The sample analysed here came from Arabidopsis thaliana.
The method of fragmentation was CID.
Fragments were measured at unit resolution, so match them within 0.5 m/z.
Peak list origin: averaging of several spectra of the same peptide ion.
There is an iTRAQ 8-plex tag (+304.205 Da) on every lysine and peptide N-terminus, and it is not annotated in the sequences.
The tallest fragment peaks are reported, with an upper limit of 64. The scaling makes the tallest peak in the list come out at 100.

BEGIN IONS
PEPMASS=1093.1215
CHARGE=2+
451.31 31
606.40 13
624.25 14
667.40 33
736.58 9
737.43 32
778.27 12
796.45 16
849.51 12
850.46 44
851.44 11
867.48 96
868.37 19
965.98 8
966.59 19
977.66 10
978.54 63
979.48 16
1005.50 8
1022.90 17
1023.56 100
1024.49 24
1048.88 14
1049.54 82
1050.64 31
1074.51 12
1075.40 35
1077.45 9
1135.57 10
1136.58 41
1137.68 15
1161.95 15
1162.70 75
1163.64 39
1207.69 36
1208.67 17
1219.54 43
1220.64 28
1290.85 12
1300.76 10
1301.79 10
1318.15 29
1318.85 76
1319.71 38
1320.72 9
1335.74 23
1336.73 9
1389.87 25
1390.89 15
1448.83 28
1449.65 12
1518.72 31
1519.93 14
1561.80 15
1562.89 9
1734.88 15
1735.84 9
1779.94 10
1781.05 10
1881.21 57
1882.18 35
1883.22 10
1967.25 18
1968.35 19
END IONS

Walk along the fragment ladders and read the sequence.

Precursor: m/z 1093.1215; charge: 2+; neutral mass: 2184.228 Da.

y ladder from the C-terminus, baseline water + proton = 19.018:
y1 451.31: +432.29 = K(+304.21)
y3 667.40: +216.09 = tentatively C + L/I, or D + T, or E + S, order unknown
y4 796.45: +129.05 = E
y5 867.48: +71.03 = A
y6 966.59: +99.11 = V
y7 1023.56: +56.97 = G
y8 1136.58: +113.02 = L/I
y9 1207.69: +71.11 = A
y10 1335.74: +128.05 = Q
y11 1448.83: +113.09 = L/I
y12 1561.80: +112.97 = L/I
y14 1779.94: +218.14 = tentatively A + F, or A + M(+15.99), or C + D, or M + S, order unknown
Intact peptide (MH+) less the final y ion: 405.30 = T with the terminal +304.21

Start at 1.007 (a proton) and follow the b series from the N-terminus:
b? 624.25: +623.24 = tentatively R + Y, after taking off the terminal +304.21, order unknown
b? 737.43: +113.18 = L/I
b? 850.46: +113.03 = L/I
b? 978.54: +128.08 = Q
b? 1049.54: +71.00 = A
b? 1162.70: +113.16 = L/I
b? 1318.85: +156.15 = tentatively R, or G + V, order unknown
b? 1389.87: +71.02 = A
b? 1518.72: +128.85 = E
b? 1734.88: +216.16 = tentatively C + L/I, or D + T, or E + S, order unknown
Step from the final b ion to the whole peptide (MH+ - H2O): 432.35 = K(+304.21)

From these steps alone: T[218.14]LLQALGVAE[216.16]K. L = Leu or Ile.

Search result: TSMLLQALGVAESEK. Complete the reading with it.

218.14: SM, 218.073 by calculation
216.16: SE, 216.075 by calculation
Whole peptide: calculated 2184.229 Da, measured 2184.228.

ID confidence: 99%
Marked peaks:
y7	1023.56
y5	867.48
b7	1049.54
b10	1318.85
b8	1162.70
b6	978.54
b5	850.46
y8	1136.58
b8 iso1	1163.64
b10 iso1	1319.71
y9	1207.69
y3	667.40
b4	737.43
b7 iso1	1050.64
b12	1518.72
y1	451.31
y11	1448.83
b11	1389.87
y7 iso1	1024.49
y10	1335.74
y5 iso1	868.37
y6	966.59
y9 iso1	1208.67
y4	796.45
b6 iso1	979.48
b11 iso1	1390.89
y12	1561.80
b14	1734.88
y8 iso1	1137.68
b3	624.25
b3-H2O	606.40
y11 iso1	1449.65
y5-H2O	849.51
b5 iso1	851.44
y14 iso1	1781.05
b10-NH3	1301.79
y14	1779.94
b10-H2O	1300.76
y12 iso1	1562.89
b14 iso1	1735.84
y10 iso1	1336.73
y7-H2O	1005.50